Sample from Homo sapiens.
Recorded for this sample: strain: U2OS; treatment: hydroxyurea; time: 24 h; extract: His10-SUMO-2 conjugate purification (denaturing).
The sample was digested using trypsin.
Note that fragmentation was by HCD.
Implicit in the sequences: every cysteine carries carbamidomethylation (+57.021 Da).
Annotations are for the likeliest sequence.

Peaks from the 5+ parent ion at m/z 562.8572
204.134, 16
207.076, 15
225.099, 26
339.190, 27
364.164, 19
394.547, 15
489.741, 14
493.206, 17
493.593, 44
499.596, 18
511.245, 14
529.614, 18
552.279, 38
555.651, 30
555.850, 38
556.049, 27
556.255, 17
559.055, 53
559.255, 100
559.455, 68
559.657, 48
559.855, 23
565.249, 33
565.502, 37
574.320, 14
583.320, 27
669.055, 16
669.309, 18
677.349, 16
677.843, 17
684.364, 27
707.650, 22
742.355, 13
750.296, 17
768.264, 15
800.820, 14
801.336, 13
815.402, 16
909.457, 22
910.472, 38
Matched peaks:
204.134 → y2
364.164 → y3
493.206 → y4
768.264 → y6
750.296 → y12(2+)
800.820 → y13(2+)
707.650 → y17(3+)
225.099 → b2
552.279 → b5
559.055 → precursor-H2O(5+)
559.255 → precursor-NH3(5+)
559.455 → precursor-NH3(5+) M+1
559.657 → precursor-NH3(5+) M+2
559.855 → precursor-NH3(5+) M+3
Likeliest peptide: HSLVDHQRVHTGERPYECDECGK selected as M+1
Est. probability: 0.90
Mods: only the fixed ones
Formula: C115H177N39O40S2
Monoisotopic mass: 2808.2456 Da
Bonds covered: 9 of 22
Source protein: Zinc finger protein 776 (ZNF776, Q68DI1)
Protein positions: 305-327
Species: Homo sapiens
Observed mass: 2809.250 Da (M+1 peak)
Residues whose order the peaks leave open: H1-S2, L3-D5, Q7-H10, G12-E17, C18-D19, G22-K23